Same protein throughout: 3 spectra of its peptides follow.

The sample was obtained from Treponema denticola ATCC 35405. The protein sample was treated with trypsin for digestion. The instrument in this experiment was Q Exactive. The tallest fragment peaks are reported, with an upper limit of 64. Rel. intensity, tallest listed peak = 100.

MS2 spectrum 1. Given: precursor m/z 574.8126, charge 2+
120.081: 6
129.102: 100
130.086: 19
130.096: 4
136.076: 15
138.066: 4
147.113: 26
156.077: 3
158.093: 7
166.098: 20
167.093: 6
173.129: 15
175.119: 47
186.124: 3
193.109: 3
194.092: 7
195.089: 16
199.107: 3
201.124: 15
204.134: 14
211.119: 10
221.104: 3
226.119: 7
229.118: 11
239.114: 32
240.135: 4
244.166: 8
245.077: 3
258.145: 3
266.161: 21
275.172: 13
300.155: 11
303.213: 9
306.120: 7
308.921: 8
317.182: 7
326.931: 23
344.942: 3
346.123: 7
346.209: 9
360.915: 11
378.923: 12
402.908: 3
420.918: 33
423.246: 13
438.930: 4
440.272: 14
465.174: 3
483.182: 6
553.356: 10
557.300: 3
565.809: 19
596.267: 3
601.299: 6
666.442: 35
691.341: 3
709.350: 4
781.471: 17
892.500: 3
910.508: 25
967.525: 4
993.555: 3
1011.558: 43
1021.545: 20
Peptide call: HTEDLIHKR, 99%
Labelled peaks:
mz,ion
158.093,y1-NH3
175.119,y1
211.119,a2
221.104,b2-H2O
239.114,b2
303.213,y2
346.123,int. TED
423.246,y3-NH3
440.272,y3
465.174,b4-H2O
483.182,b4
553.356,y4
565.809,prec-H2O++
596.267,b5
666.442,y5
691.341,b6-H2O
709.350,b6
781.471,y6
892.500,y7-H2O
910.508,y7
993.555,y8-H2O
1011.558,y8

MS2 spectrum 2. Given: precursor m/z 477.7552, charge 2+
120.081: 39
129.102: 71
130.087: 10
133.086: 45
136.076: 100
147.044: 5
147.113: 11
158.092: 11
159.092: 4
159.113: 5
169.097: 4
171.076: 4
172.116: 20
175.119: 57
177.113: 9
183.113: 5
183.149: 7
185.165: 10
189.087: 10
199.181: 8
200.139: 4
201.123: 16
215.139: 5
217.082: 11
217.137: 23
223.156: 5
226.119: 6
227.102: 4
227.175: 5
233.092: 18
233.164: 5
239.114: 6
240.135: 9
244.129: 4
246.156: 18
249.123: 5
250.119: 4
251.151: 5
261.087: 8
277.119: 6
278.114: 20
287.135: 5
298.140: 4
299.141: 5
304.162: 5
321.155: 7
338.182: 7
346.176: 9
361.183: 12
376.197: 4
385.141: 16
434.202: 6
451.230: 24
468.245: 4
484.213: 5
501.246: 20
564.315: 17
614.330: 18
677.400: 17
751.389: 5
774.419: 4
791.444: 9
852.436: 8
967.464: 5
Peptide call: YNLLFER, 99%
Labelled peaks:
mz,ion
120.081,imm(F)
136.076,imm(Y)
158.092,y1-NH3
175.119,y1
250.119,a2
261.087,b2-NH3
278.114,b2
287.135,y2-NH3
304.162,y2
434.202,y3-NH3
451.230,y3
564.315,y4
677.400,y5
774.419,y6-NH3
791.444,y6

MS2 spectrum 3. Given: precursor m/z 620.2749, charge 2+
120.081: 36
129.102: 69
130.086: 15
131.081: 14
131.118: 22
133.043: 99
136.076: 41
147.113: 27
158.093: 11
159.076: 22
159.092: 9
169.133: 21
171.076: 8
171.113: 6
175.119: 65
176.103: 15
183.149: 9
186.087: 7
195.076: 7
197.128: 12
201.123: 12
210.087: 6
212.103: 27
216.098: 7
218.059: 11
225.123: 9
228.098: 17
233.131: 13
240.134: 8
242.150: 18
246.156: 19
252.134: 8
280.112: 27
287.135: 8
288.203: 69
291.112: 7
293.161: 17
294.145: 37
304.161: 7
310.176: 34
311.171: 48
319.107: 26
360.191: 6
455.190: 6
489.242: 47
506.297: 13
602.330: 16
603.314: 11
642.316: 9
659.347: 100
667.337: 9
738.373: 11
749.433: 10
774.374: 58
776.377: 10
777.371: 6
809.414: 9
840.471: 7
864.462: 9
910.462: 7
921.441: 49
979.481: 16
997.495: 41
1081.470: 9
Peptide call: TGC(cam)FDGLGQER, 99%
Labelled peaks:
mz,ion
120.081,imm(F)
131.081,a2
133.043,imm(C(cam))
158.093,y1-NH3
159.076,b2
175.119,y1
287.135,y2-NH3
291.112,a3
304.161,y2
319.107,b3
489.242,y4
602.330,y5
642.316,y6-NH3
659.347,y6
774.374,y7
921.441,y8
1081.470,y9

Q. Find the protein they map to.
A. DNA polymerase III subunit alpha (dnaE, Q73IZ1).

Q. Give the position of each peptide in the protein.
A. YNLLFER (383-389), HTEDLIHKR (571-579), TGCFDGLGQER (880-890).

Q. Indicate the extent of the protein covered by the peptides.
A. They account for 27 of the protein's 1149 residues (2%).